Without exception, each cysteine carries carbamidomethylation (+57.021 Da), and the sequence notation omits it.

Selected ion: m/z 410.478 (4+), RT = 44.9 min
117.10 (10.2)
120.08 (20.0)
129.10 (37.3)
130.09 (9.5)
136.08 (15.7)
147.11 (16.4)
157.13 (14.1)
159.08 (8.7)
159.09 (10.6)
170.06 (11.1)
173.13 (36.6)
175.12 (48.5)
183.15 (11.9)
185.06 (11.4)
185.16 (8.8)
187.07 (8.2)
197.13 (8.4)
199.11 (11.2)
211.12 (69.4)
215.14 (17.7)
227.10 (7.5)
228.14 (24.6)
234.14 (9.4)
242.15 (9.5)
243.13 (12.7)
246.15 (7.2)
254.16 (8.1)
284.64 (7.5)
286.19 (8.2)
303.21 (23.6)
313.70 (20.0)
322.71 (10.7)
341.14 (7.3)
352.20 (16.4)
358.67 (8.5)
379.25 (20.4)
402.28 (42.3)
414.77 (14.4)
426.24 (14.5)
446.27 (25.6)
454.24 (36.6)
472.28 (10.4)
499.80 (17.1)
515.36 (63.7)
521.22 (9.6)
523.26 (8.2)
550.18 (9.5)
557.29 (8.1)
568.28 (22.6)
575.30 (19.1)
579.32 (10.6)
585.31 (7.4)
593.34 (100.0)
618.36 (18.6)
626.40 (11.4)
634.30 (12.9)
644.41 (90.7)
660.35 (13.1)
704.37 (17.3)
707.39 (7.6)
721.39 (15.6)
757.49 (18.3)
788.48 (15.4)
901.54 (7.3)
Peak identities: 175.12 -> y1 +R, 303.21 -> y2 +K, 402.28 -> y3 +V, 515.36 -> y4 +I, 644.41 -> y5 +E, 322.71 -> y5++, 757.49 -> y6 +L, 379.25 -> y6++, 414.77 -> y7++ +A, 472.28 -> y8++ +D, 228.14 -> b2 +AR, 454.24 -> b4 +PE, 568.28 -> b5 +N, 284.64 -> b5++, 286.19 -> y2-NH3, 626.40 -> y5-H2O, 313.70 -> y5-H2O++, 211.12 -> b2-NH3, 426.24 -> a4, 159.08 -> int(DA-CO), 187.07 -> int(DA), 199.11 -> int(PE-CO), 215.14 -> int(LE-CO), 227.10 -> int(PE), 243.13 -> int(LE), 254.16 -> int(RP), 341.14 -> int(PEN)
Call: ARPENQDALEIVKR
Confidence in the match: almost certain, 99%
Formula: C69H119N23O23
Bonds covered: 11 of 13
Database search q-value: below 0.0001
Protein's organism: Mytilus edulis

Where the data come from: Source organism: Mytilus edulis. Sample conditions: material: digestive gland mitochondria; extract: phosphoprotein enrichment; treatment: hypoxia-reoxygenation (10 min anoxia, 15 min reoxygenation). Enzyme used for proteolysis: trypsin. The experiment used Q Exactive as its mass spectrometer.